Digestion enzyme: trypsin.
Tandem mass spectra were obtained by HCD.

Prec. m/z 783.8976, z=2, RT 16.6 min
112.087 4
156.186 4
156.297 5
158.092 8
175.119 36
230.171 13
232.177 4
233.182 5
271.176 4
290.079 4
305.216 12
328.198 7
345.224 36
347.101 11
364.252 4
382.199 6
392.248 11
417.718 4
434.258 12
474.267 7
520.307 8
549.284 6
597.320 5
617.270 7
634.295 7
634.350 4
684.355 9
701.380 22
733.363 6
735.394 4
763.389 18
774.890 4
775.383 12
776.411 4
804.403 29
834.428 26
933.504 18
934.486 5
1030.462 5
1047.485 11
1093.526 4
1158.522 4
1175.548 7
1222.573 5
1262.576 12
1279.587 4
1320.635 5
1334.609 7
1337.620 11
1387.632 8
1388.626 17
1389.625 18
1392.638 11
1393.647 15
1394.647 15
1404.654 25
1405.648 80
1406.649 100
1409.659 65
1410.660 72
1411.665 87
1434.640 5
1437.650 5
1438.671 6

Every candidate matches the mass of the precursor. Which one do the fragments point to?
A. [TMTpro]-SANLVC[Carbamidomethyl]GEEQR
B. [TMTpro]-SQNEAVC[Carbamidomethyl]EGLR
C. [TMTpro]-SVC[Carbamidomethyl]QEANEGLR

The answer is [TMTpro]-SQNEAVC[Carbamidomethyl]EGLR, option B. The counts of b and y ions that match are 3 for A, 17 for B and 8 for C.

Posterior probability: 0.99
Interpreted peaks: 345.224 (y3), 175.119 (y1), 804.403 (y7), 834.428 (b5), 763.389 (b4), 933.504 (b6), 305.216 (intact tag), 775.383 (prec-NH3²⁺), 1262.576 (b9-NH3), 1047.485 (y9), 392.248 (b1), 347.101 (C[Carbamidomethyl]EG internal), 520.307 (b2), 158.092 (y1-NH3), 474.267 (y4), 617.270 (y5-NH3), 634.295 (y5), 1175.548 (y10), 328.198 (y3-NH3), 733.363 (y6), 1222.573 (b8), 1030.462 (y9-NH3), 735.394 (a4), 364.252 (a1), 1279.587 (b9), 112.087 (Imm-R-NH3), 634.350 (b3), 271.176 (y2-NH3), 1158.522 (y10-NH3), 1093.526 (b7), 774.890 (prec-H2O²⁺)